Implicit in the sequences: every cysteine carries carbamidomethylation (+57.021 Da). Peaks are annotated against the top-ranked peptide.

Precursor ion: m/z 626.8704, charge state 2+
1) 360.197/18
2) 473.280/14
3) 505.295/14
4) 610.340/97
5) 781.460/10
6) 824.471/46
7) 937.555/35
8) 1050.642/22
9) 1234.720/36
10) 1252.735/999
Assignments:
mz,ion
1252.74,prec
610.34,y5
824.47,y6
937.56,y7
1050.64,y8
360.20,y3
473.28,y4
Possible peptides:
* TTLLK[hydroxyisobutyryl]HIANR - probable, 90%
Mods: hydroxyisobutyrylation on K5
Calculated monoisotopic mass: 1251.7299 Da
Precursor error: -2.9 ppm
Intensity explained: 95%
Cleavages seen: 6 of 9
Source protein: ATP-binding cassette sub-family F member 1 (Abcf1, Q6P542)
Residues: 335-344
Species: Mus musculus

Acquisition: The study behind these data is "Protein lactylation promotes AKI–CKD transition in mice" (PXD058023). The sample was taken from Mus musculus. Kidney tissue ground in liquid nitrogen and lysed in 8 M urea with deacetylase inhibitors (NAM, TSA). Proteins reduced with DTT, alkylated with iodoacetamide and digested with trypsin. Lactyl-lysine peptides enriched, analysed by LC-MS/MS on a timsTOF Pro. The sample: material: kidney. Digested with trypsin. Instrument | timsTOF Pro. Fragment peaks have been charge-reduced to 1+ wherever their charge could be determined.